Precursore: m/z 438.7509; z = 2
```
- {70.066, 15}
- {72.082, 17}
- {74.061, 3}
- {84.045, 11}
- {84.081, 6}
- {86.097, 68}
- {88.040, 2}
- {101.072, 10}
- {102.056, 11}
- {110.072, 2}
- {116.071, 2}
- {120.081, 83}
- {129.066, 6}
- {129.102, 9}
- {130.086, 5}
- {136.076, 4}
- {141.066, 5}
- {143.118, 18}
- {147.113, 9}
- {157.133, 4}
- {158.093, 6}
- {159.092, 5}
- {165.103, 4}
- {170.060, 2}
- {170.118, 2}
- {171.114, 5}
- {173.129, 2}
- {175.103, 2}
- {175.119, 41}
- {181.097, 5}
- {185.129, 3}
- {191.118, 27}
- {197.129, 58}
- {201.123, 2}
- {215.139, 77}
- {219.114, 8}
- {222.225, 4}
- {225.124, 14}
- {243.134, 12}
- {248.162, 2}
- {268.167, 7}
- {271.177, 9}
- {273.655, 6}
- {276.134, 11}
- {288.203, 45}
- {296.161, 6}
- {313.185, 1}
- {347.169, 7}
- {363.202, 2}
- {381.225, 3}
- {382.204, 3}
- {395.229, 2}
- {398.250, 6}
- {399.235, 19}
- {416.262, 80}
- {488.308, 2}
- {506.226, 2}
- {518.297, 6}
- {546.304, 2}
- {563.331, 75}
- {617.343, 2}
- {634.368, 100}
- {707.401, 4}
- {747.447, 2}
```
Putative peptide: ELAFQIR
P(correct): 99%
Close rivals: none
Precursor mass error: +0.8 ppm
Bonds covered: 6 of 6
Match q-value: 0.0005
Protein: ATP-dependent RNA helicase SUB2 (SMACR_05233, A0A8S8ZT97)
Neutral mass: 875.487 Da
Residues the ladder does not order: none
Assignments:
- Imm-E-H2O, 84.05
- Imm-L/I, 86.10
- Imm-Q, 101.07
- a1, 102.06
- Imm-F, 120.08
- int LA-CO, 157.13
- y1-NH3, 158.09
- y1, 175.12
- int LA, 185.13
- int AF-CO, 191.12
- a2, 215.14
- int AF, 219.11
- b2-H2O, 225.12
- b2, 243.13
- y2-NH3, 271.18
- y4-NH3(2+), 273.66
- int FQ, 276.13
- y2, 288.20
- b3-H2O, 296.16
- int AFQ, 347.17
- y3-H2O, 398.25
- y3-NH3, 399.24
- y3, 416.26
- y4-NH3, 546.30
- y4, 563.33
- y5-NH3, 617.34
- y5, 634.37
- y6, 747.45

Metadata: Species: Sordaria macrospora. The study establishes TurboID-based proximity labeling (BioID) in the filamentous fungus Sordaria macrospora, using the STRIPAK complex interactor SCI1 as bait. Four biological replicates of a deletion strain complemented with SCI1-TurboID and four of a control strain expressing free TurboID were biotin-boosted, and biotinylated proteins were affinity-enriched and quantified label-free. Sample conditions: material: mycelium; medium: Sordaria Westergaard's medium with 50 nM biotin and 40 mg/L arginine; time: 4 days growth; treatment: biotin boost 10 µM, 30 min; extract: biotin affinity purification (Strep-Tactin). For digestion, trypsin was used. Measurements were performed with Q Exactive HF as the instrument. Processing: isotope clusters collapsed and converted to charge 1; other peaks left as measured.